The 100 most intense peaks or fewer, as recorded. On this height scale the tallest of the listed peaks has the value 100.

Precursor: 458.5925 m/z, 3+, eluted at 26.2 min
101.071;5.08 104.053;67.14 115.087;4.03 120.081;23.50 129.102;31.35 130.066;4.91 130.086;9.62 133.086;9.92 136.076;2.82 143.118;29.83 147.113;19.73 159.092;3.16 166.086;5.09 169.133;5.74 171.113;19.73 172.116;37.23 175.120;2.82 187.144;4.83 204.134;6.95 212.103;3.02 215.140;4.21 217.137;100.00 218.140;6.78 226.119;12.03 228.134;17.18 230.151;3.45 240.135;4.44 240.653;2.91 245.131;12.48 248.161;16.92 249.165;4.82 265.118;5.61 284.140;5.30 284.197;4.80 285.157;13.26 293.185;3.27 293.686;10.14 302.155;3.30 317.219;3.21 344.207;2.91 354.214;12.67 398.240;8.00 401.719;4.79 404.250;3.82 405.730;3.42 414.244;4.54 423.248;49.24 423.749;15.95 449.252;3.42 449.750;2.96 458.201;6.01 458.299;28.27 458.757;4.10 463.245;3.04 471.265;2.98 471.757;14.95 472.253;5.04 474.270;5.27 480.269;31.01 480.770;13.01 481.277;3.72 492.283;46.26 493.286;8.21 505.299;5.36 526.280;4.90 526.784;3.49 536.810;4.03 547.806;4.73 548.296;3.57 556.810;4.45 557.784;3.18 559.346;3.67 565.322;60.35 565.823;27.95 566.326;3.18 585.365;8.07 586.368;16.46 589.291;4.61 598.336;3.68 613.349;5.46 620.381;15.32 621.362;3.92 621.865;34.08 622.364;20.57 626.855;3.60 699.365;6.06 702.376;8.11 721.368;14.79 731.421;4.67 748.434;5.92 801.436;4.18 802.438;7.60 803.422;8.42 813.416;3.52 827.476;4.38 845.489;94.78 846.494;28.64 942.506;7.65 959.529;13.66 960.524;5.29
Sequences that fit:
1. MLGLNPQKPFTK 99%
Chemical formula: C63H104N16O16S | Share of listed intensity explained: 75% | Protein match: Biotin synthase (bioB, F0REQ6) | Organism: Cellulophaga lytica | Observed mass: 1372.756 Da | Order taken from the database: P9-F10
Assigned peaks:
ion	m/z
a2	217.137
y7	845.489
immonium M	104.053
y10^2+	565.322
y7^2+	423.248
y4	492.283
y11^2+	621.865
y1-H2O	129.102
y8^2+	480.269
int LG-CO	143.118
y7 isotope	846.494
y10^2+ isotope	565.823
immonium F	120.081
y11^2+ isotope	622.364
y1	147.113
int LG	171.113
int LN	228.134
y2	248.161
y7^2+ isotope	423.749
y5	620.381
y8-NH3^2+	471.757
y8	959.529
int GLN	285.157
y8^2+ isotope	480.770
int PQK	354.214
b2	245.131
int PQ	226.119
y1-NH3	130.086
y4 isotope	493.286
int LGLN	398.240
y8-NH3	942.506
a2 isotope	218.140
y6	748.434
y11-NH3^2+	613.349
b3-H2O	284.140
y8 isotope	960.524
y4-H2O	474.270
immonium Q	101.071
y2 isotope	249.165
int LGL	284.197
y7-H2O^2+	414.244
y10-NH3^2+	556.810
y7-H2O	827.476
y9^2+	536.810
int PQKPF	598.336
y2-H2O	230.151
b3	302.155
y10^2+ 2nd isotope	566.326
int NP	212.103
y8-H2O^2+	471.265

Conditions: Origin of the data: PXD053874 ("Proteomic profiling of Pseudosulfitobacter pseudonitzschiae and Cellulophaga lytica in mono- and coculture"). Species in the dataset: Cellulophaga lytica and Pseudosulfitobacter pseudonitzschiae. enzyme=trypsin. Fragment spectra were generated by HCD and measured on Orbitrap Exploris 480.